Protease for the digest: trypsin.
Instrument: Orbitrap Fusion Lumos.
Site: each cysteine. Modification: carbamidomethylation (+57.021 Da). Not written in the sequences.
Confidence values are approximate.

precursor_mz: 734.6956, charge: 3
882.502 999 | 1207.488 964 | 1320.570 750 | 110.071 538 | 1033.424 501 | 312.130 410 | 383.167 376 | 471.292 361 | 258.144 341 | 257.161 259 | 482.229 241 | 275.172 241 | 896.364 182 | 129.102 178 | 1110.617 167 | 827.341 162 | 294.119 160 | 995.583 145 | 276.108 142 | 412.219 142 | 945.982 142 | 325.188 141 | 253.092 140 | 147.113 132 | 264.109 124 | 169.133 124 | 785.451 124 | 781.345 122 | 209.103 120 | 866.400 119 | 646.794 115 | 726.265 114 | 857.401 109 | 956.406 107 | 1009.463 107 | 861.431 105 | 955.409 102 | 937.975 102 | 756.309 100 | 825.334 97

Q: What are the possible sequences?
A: SSHAVCNAQHDLPLSNPVQK
Probability: 99%
Also possible: none in contention

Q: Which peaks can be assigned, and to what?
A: 110.071 (imm(H)), 129.102 (y1-H2O), 147.113 (y1), 209.103 (internal HA), 253.092 (internal HD), 257.161 (y2-H2O), 258.144 (y2-NH3), 275.172 (y2), 294.119 (b3-H2O), 312.130 (b3), 325.188 (internal PVQ), 383.167 (b4), 412.219 (internal PLSN), 471.292 (y4), 482.229 (b5), 756.309 (b7), 785.451 (y7), 827.341 (b8), 857.401 (b16-H2O++), 866.400 (b16++), 882.502 (y8), 945.982 (y17++), 955.409 (b9), 956.406 (b9 13C), 995.583 (y9), 1110.617 (y10), 1207.488 (b11), 1320.570 (b12)

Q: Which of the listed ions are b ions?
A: b3, b4, b5, b7, b8, b9, b11, b12 and b16.